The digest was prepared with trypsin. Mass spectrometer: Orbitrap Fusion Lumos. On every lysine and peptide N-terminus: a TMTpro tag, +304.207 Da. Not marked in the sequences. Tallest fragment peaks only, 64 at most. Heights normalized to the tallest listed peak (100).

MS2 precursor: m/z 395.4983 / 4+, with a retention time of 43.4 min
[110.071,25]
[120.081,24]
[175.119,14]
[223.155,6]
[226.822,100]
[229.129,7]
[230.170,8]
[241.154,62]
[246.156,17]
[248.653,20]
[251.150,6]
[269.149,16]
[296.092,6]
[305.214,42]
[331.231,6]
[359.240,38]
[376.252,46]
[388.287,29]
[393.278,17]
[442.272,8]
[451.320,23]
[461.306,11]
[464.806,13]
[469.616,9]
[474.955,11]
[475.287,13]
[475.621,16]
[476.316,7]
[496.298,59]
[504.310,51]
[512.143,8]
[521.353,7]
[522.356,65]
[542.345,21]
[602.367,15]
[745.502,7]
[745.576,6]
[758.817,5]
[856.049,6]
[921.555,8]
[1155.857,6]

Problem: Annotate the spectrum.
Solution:
496.30  y4
504.31  b2
376.25  b1
305.21  cleaved tag
359.24  y3
110.07  H immonium
120.08  F immonium
542.35  b4++
248.65  y4++
246.16  y2
602.37  y7++
175.12  y1
464.81  y5++
476.32  a2
229.13  y2-NH3
251.15  internal HL
223.16  internal HL-CO

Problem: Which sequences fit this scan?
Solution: AQFKHLAR (confidence 0.99)

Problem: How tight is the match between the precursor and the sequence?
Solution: Error in ppm: -0.7 (calculated m/z 395.4986).

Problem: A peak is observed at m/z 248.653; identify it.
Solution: The ion y4++ gives the peak at m/z 248.653; it corresponds to the last 4 residues (HLAR), charge 2+.

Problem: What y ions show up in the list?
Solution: y1, y2, y3, y4, y5 and y7.

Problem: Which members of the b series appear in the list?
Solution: b1, b2 and b4.